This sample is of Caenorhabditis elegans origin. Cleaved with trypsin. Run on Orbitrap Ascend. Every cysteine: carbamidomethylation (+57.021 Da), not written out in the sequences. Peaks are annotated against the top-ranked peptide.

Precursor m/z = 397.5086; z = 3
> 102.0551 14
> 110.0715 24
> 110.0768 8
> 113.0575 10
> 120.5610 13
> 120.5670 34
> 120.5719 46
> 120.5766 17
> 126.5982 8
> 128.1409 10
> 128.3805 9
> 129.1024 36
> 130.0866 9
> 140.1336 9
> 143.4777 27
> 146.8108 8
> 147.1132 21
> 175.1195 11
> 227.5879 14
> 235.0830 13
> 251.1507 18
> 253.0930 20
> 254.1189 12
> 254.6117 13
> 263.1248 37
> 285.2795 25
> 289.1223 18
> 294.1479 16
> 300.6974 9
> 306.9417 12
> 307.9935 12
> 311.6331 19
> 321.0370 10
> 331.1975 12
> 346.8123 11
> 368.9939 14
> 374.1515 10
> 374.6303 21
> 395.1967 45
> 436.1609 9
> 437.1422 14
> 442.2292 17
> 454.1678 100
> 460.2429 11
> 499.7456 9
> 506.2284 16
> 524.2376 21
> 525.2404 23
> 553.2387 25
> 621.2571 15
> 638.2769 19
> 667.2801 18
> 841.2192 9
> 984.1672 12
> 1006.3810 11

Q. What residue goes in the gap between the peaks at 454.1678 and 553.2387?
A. For a gap of 99.0709, the match is valine (V), with residue mass 99.0684.

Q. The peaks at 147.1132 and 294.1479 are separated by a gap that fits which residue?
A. Peak-to-peak difference 147.0347; matches methionine (M) with oxidation, residue mass 147.0354.

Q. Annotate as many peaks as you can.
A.
147.1132 y1+ +K
294.1479 y2+ +M(ox)
395.1967 y3+ +T
524.2376 y4+ +E
638.2769 y5+ +N
454.1678 b4+
227.5879 b4++
553.2387 b5+ +V
667.2801 b6+ +N
129.1024 y1-H2O+
130.0866 y1-NH3+
331.1975 y3-CH4SO+
460.2429 y4-CH4SO+
506.2284 y4-H2O+
621.2571 y5-NH3+
436.1609 b4-H2O+
437.1422 b4-NH3+
525.2404 a5+
102.0551 imm(E)
110.0715 imm(H)

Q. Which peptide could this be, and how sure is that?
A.
* SNHDVNETM(ox)K - 99%